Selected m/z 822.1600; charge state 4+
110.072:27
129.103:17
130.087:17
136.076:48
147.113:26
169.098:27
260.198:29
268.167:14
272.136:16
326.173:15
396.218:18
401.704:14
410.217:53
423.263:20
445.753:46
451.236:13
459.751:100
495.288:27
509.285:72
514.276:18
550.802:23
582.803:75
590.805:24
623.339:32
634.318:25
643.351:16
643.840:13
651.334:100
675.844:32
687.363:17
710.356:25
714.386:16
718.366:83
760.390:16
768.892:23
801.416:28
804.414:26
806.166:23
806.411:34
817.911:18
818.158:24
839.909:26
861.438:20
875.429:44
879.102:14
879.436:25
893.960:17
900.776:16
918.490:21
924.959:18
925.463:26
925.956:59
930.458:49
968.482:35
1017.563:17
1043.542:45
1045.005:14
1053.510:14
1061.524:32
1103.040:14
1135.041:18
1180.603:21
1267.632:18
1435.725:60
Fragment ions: 110.072 is immonium H; 129.103 is y1-H2O; 130.087 is y1-NH3; 136.076 is immonium Y; 147.113 is y1; 169.098 is int. PA; 260.198 is y2; 268.167 is int. PAV; 272.136 is b2; 326.173 is b5²⁺; 401.704 is b7-NH3²⁺; 410.217 is b7²⁺; 423.263 is y3; 451.236 is b8-NH3²⁺; 459.751 is b8²⁺; 509.285 is b9²⁺; 514.276 is b4; 582.803 is b10²⁺; 590.805 is y10²⁺; 623.339 is a5; 634.318 is y11²⁺; 643.351 is y5; 651.334 is b5; 675.844 is b11²⁺; 710.356 is b12-H2O²⁺; 714.386 is y6; 718.366 is y13²⁺; 768.892 is b13²⁺; 801.416 is y7; 804.414 is b14²⁺; 806.166 is p-CH4SO⁴⁺; 806.411 is p-CH4SO⁴⁺ isotope; 817.911 is p-NH3⁴⁺; 818.158 is p-NH3⁴⁺ isotope; 839.909 is y15²⁺; 861.438 is b15²⁺; 875.429 is y16²⁺; 879.102 is y24³⁺; 879.436 is y24³⁺ isotope; 900.776 is b25³⁺; 918.490 is b8; 924.959 is y17²⁺; 925.463 is y17²⁺ isotope; 925.956 is b16²⁺; 930.458 is y8; 968.482 is y18²⁺; 1017.563 is b9; 1043.542 is y9; 1045.005 is b19-NH3²⁺; 1053.510 is b19²⁺; 1061.524 is y19²⁺; 1103.040 is y20-CH4SO²⁺; 1135.041 is y20²⁺; 1180.603 is y10; 1267.632 is y11; 1435.725 is y13
Proposed sequence: RDKNHPAVVM(+15.99)WSVANEPASHLESAGYYLK
Confidence in the match: 99%
PTMs: oxidation on M10
Error: +2.2 ppm
Share of listed intensity explained: 91%
Bonds covered: 24 of 28
From protein: Beta-glucuronidase (GUSB, P08236)
Species: Homo sapiens
Stretches of unproven order: R1-D2, K3-N4, P6-A7, P17-A18

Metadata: The biological source of the sample is Homo sapiens. Enzymatic digestion was performed using trypsin. Ion dissociation was performed by HCD.